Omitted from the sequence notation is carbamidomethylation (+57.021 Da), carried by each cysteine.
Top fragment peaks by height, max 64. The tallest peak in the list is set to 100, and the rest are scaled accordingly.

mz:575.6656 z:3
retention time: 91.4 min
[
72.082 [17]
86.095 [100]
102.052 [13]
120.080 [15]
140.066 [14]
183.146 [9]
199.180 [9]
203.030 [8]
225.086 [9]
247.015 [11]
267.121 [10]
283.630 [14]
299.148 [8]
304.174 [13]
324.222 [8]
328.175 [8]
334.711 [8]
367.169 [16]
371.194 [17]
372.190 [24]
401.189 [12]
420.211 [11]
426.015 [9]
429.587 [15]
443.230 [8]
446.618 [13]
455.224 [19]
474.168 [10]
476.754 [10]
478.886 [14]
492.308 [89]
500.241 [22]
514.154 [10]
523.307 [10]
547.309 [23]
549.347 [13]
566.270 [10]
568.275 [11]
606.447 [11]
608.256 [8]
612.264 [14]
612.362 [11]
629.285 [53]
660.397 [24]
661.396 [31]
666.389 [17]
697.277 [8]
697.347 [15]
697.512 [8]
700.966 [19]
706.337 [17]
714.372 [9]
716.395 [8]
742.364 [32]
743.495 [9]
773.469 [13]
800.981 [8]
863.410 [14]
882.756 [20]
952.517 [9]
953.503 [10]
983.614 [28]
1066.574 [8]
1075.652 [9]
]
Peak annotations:
mz,ion
547.31,y5
660.40,y6 +L
773.47,y7 +I
983.61,y9 +PL
492.31,y9^2
372.19,b3 +K(+43.01)AE
500.24,b4 +Q
629.29,b5 +E
742.36,b6 +L
420.21,b7^2 +P
952.52,b8 +L
476.75,b8^2
612.26,b5-17
714.37,a6
86.10,imm L/I
Potential peptides:
1. K(+43.01)AEQELPLILSAELK (prob. 45%)
2. (+43.01)-KAEQELPLILSAELK (prob. 35%)
Neutral mass: 1723.975 Da

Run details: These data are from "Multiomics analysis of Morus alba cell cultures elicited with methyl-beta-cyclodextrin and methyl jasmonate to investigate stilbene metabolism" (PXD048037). Sample organism: Morus alba. The sample: material: suspension culture cells; extract: total protein, phenol extraction, tryptic digest. Protease used: trypsin. Measured on 6550 iFunnel Q-TOF LC/MS (CID).